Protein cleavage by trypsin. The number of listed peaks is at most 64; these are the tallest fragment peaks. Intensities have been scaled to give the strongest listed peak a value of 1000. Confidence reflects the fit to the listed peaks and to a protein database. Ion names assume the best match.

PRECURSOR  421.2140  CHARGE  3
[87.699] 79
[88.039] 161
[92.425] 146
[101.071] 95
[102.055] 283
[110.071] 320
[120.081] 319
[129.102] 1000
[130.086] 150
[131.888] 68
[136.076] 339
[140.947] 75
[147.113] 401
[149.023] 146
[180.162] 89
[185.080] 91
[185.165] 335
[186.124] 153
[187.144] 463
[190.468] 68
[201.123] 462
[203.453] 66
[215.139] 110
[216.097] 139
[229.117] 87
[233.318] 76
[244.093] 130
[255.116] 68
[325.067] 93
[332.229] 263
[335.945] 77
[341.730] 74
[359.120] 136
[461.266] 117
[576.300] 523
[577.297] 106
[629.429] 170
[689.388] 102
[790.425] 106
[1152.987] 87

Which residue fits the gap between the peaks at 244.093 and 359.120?
Subtraction gives 115.027, which matches the residue mass of aspartate (D) (115.027).

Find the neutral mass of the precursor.
Applying (m/z − 1.00728) × 3 yields 1260.620 Da.

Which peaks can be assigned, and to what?
* 147.113 = y1
* 332.229 = y3
* 461.266 = y4
* 576.300 = y5
* 689.388 = y6
* 790.425 = y7
* 244.093 = b2
* 359.120 = b3
* 129.102 = y1-H2O
* 130.086 = y1-NH3
* 216.097 = a2
* 88.039 = imm(D)
* 102.055 = imm(E)

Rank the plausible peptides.
NEDITIN(+0.98)EGKK - 0.99

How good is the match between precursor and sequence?
theoretical_mz=421.2139; error=+0.3 ppm.